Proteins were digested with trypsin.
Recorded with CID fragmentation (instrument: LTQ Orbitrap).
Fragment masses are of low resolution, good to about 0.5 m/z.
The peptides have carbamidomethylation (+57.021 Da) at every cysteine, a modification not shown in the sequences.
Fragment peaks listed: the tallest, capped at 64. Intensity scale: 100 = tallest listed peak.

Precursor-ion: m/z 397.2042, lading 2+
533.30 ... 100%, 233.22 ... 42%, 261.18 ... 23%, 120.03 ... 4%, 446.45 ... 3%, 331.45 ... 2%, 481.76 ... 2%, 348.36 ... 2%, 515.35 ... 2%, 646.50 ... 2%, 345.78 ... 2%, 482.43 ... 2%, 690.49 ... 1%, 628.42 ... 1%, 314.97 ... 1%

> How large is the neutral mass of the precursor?
792.394 Da = 2 × (m/z − 1.00728).

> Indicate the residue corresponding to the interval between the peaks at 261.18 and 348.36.
The gap equals 87.18 and corresponds to serine (S), which has a residue mass of 87.03.

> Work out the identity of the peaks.
m/z 331.45: y3 +GVR
m/z 446.45: y4 +D
m/z 533.30: y5 +S
m/z 261.18: b2 +FI
m/z 348.36: b3 +S
m/z 515.35: y5-H2O
m/z 233.22: a2

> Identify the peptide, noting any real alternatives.
FISDGVR
Estimated probability: 99%

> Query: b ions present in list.
b2 and b3.

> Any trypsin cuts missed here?
No, none.

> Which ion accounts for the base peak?
m/z 533.30 is assigned as y5, that is, the last 5 residues (SDGVR), charge 1+.

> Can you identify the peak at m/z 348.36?
That peak, m/z 348.36, is b3: the first 3 residues (FIS), charge 1+.